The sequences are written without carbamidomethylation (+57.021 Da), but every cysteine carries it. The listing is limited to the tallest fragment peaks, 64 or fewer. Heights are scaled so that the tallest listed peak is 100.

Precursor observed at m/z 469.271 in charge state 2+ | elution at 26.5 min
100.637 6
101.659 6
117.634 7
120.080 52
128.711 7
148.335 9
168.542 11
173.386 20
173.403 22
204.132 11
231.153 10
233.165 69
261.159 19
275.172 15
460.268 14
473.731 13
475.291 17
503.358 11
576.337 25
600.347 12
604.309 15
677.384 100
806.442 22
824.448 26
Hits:
1) LFTTSLAGK | secure, 99%
PTMs: none
Chemical formula: C43H72N10O13
Share of listed intensity explained: 71%
Backbone bonds with an ion: 6 of 8
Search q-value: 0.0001
Source protein: Undecaprenyl-phosphate mannosyltransferase (FEAC_03130, A0A0D8FXR4)
Precursor neutral mass: 936.527 Da
Order not fixed by the main ion series: S5-L6, G8-K9
Fragment matches: 120.080 [imm. F] | 204.132 [y2] | 233.165 [a2] | 261.159 [b2] | 275.172 [y3] | 460.268 [precursor-H2O^2] | 475.291 [y5] | 576.337 [y6] | 677.384 [y7] | 806.442 [y8-H2O] | 824.448 [y8]

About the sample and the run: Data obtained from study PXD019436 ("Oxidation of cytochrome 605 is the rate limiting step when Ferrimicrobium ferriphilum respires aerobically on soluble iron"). Sample: Ferrimicrobium acidiphilum DSM 19497. The sample: run type: fraction series; strain: DSM 19497; material: cells; fraction: basic reverse phase fraction 12. The peptides result from digestion with trypsin. Instrument: Orbitrap Fusion (fragmentation by HCD).